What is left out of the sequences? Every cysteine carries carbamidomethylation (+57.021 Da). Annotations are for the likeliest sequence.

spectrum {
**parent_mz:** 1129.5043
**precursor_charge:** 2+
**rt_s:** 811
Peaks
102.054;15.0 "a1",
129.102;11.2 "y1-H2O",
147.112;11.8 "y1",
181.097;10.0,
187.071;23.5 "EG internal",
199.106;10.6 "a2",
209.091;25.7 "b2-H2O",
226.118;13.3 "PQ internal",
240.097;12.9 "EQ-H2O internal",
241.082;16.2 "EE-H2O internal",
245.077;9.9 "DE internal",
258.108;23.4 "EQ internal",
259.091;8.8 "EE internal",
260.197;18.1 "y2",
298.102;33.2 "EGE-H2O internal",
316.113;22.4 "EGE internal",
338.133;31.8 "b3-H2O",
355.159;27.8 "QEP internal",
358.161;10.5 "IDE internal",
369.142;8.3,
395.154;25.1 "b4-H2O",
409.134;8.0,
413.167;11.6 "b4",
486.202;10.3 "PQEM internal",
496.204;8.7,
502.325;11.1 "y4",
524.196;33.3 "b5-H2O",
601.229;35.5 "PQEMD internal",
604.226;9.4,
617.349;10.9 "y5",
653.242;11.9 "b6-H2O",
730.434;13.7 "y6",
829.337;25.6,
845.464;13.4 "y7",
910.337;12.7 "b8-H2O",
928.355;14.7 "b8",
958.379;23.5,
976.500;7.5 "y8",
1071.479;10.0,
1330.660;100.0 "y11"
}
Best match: EPEGEEQEPQEMDIDEILK
Match probability: 0.99
Modifications: none; Chemical formula: C94H148N22O40S; Monoisotopic mass: 2256.9944 Da; Mass error: -0.2 ppm; Matched intensity: 86%; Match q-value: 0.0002; Order not shown by the fragments: E1-G4, E5-E8, P9-E11, E16-I17

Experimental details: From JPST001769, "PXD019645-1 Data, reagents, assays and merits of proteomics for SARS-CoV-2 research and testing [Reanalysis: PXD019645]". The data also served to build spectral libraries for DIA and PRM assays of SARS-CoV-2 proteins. Proteins were subjected to digestion with trypsin. Instrument for these spectra: Orbitrap Fusion Lumos.